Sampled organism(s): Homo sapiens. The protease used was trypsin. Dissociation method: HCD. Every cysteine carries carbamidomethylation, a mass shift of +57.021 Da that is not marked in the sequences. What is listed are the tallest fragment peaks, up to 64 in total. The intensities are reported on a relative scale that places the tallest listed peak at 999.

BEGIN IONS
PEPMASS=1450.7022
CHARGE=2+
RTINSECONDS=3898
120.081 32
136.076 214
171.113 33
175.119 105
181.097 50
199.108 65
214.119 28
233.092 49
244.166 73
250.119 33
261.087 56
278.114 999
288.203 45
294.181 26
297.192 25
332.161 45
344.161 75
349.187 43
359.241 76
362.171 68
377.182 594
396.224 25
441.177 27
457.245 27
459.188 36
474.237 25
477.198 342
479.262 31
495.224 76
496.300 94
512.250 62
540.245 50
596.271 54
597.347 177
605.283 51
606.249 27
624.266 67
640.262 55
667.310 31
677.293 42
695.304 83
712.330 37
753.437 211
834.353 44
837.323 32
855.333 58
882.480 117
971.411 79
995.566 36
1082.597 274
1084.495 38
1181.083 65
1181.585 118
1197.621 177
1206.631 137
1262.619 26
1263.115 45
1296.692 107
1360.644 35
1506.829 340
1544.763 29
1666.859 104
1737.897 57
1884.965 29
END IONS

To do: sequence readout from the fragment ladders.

Neutral precursor mass: 2899.390 Da, from m/z 1450.7022 at charge 2+.

The y ions, taken from the C-terminus, build up from water plus a proton (19.018):
y1 175.119: +156.101 = R
y2 288.203: +113.084 = L/I
y3 359.241: +71.038 = A
y4 496.300: +137.059 = H
y5 597.347: +101.047 = T
y ion 753.437: +156.090 = a gap, perhaps R, or G + V
y ion 882.480: +129.043 = E
y ion 995.566: +113.086 = L/I
y ion 1082.597: +87.031 = S
y ion 1197.621: +115.024 = D
y ion 1296.692: +99.071 = V
y ion 1506.829: +210.137 = a gap, perhaps L/I + P
y ion 1666.859: +160.030 = C(+57.02)
y ion 1737.897: +71.038 = A
y ion 1884.965: +147.068 = F
Delta (MH+ - last y): 1015.43 = an unresolved gap

The b ions, taken from the N-terminus, build up from a proton (1.007):
b2 278.114: +277.107 = a gap, perhaps N + Y
b3 377.182: +99.068 = V
b4 540.245: +163.063 = Y

Given the precursor mass, the b ion at 540.245 and the y ion at 1884.965 break bonds that are 476.19 apart: an unresolved gap

The steps fix [277.107 Da]VY[476.19 Da]FAC[210.137 Da]VDSLE[156.090 Da]THALR, where a mass stands for residues that they leave open. Leu and Ile weigh the same, so both are written L.

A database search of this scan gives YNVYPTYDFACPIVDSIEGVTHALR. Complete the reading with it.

Gap 277.107 -> YN (277.106)
Gap 476.19 -> PTYD (476.191)
Gap 210.137 -> PI (210.137)
Gap 156.090 -> GV (156.090)
Its calculated mass is 2899.385 Da, and the precursor gives 2899.390.

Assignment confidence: 0.99
Ion assignments: 175.119 -> y1 +R; 288.203 -> y2 +L; 359.241 -> y3 +A; 496.300 -> y4 +H; 597.347 -> y5 +T; 753.437 -> y7 +GV; 882.480 -> y8 +E; 995.566 -> y9 +I; 1082.597 -> y10 +S; 1197.621 -> y11 +D; 1296.692 -> y12 +V; 1506.829 -> y14 +PI; 1666.859 -> y15 +C; 1737.897 -> y16 +A; 1884.965 -> y17 +F; 1181.083 -> y21(2+); 1262.619 -> y22(2+) +Y; 278.114 -> b2 +YN; 377.182 -> b3 +V; 540.245 -> b4 +Y; 1360.644 -> y24-17(2+); 261.087 -> b2-17; 250.119 -> a2; 349.187 -> a3; 512.250 -> a4; 171.113 -> internal PT-28; 181.097 -> internal PT-18; 199.108 -> internal PT; 214.119 -> internal NV; 344.161 -> internal YPT-18; 362.171 -> internal YPT; 474.237 -> internal NVYP; 477.198 -> internal PTYD; 624.266 -> internal PTYDF; 695.304 -> internal PTYDFA; 120.081 -> F immonium; 136.076 -> Y immonium; 1181.585 -> y21(2+)+i; 1263.115 -> y22(2+)+i